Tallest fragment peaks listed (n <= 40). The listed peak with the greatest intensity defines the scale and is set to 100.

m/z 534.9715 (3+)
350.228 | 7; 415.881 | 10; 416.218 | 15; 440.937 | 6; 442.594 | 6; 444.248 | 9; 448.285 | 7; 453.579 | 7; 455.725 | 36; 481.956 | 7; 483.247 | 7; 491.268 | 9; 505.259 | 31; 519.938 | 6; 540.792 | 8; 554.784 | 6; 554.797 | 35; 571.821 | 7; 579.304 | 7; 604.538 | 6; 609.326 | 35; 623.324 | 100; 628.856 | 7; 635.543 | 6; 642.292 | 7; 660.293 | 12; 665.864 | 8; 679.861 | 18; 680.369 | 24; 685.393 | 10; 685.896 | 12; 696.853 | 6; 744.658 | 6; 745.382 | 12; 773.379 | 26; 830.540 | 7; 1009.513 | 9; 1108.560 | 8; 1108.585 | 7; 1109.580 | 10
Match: RSADETIHVVHLIL
Confidence: 0.99
Elemental formula: C71H119N21O21
Intensity explained: 55%
Bonds covered: 7 of 13
Measured neutral mass: 1601.893 Da
Fragment assignments: 455.725 b8^2, 505.259 b9^2, 554.797 b10^2, 623.324 b11^2, 642.292 b6-H2O, 660.293 b6, 679.861 b12^2, 680.369 b12^2 iso1, 773.379 b7, 830.540 y7, 1009.513 b9, 1108.585 b10

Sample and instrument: Species of origin: Mus musculus. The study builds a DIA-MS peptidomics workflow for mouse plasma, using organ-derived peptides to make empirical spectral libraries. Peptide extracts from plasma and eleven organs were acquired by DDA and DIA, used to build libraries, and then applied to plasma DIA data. Experimental condition: material: liver; extract: endogenous peptide extract. The peptides under study were measured in the absence of a protease digestion step. MS/MS acquired on timsTOF HT.